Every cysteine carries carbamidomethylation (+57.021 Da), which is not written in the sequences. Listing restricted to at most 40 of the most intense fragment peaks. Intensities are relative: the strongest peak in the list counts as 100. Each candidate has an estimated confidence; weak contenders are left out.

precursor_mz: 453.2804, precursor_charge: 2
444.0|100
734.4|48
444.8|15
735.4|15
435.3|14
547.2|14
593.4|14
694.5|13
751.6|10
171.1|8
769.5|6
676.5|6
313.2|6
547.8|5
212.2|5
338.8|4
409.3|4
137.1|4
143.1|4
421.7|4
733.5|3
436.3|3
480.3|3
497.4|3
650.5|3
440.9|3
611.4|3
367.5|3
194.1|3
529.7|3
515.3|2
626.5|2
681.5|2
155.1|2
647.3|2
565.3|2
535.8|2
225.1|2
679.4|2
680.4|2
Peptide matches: {"R[Label:13C(6)15N(4)]IEALTGK[Label:13C(6)15N(2)]": 0.99}
Precursor mass error: +0.2 ppm
Matched intensity: 66%
Bond coverage: 5 of 7
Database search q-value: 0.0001
Observed mass: 904.546 Da
Order not shown by the fragments: R1-I2, A4-L5
Peak assignments:
| m/z | ion |
|---|---|
| 444.0 | prec-H2O(2+) |
| 734.4 | b7-NH3 |
| 735.4 | b7-NH3+i |
| 593.4 | b5 |
| 694.5 | b6 |
| 751.6 | b7 |
| 676.5 | b6-H2O |
| 313.2 | y3 |
| 212.2 | y2 |
| 137.1 | y1-H2O |
| 733.5 | b7-H2O |
| 497.4 | y5 |
| 194.1 | y2-H2O |
| 626.5 | y6 |
| 155.1 | y1 |

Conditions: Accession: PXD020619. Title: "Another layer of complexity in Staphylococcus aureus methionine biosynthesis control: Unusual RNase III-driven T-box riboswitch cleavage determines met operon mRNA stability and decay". The material is from Staphylococcus aureus subsp. aureus str. Newman. Sample details: strain: Newman; material: cells; medium: chemically defined medium without methionine; treatment: methionine addition after methionine deprivation; dose: 10 mM methionine. The peptides result from digestion with trypsin. Fragment m/z values are accurate only to about 0.5.